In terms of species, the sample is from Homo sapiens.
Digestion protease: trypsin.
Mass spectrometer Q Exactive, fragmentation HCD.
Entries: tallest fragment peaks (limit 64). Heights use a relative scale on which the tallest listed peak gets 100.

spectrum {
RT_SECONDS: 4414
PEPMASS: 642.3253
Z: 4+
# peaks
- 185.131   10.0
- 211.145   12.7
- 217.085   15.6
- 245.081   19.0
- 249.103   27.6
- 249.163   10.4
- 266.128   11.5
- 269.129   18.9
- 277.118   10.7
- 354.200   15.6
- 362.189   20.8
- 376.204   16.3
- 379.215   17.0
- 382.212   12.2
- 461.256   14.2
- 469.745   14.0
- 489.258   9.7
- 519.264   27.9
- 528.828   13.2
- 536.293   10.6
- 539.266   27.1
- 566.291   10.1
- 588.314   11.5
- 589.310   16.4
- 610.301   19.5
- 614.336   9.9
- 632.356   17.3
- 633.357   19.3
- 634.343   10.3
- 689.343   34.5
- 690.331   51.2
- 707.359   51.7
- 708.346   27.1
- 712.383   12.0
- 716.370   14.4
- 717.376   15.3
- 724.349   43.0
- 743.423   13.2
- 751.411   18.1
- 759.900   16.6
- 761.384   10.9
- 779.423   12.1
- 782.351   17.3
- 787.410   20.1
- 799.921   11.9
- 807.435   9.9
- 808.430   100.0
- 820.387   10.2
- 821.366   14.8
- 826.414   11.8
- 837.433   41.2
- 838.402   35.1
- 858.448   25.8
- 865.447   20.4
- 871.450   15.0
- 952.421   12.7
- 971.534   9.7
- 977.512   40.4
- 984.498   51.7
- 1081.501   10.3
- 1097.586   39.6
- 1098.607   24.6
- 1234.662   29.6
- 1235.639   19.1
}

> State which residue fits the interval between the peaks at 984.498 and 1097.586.
Spacing 113.088 -> leucine or isoleucine (L/I), residue mass 113.084.

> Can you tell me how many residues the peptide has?
Peptide length = 22 residues.

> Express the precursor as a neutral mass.
2565.272 Da. Working: subtract the proton mass 1.00728 from the m/z, then multiply by 4.

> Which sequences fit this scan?
(pyro)-QHIVNDM(ox)NPGNLHLFINAYNSR
P(correct): 0.90

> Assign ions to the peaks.
b2 249.103
internal NPG 269.129
b3 362.189
y3 376.204
internal PGNL 382.212
b4 461.256
y4 539.266
y5 610.301
internal PGNLHL 632.356
b6 690.331
y6 724.349
y13++ 759.900
y14-NH3++ 799.921
y14++ 808.430
y7-NH3 820.387
y7 837.433
y15++ 865.447
y8 984.498
y9 1097.586
y10 1234.662
Likely also present: DESSPYAAMLAAQDVAQR (3+), giving b2 245.081, y5 588.314, y7 787.410, y8 858.448, y9 971.534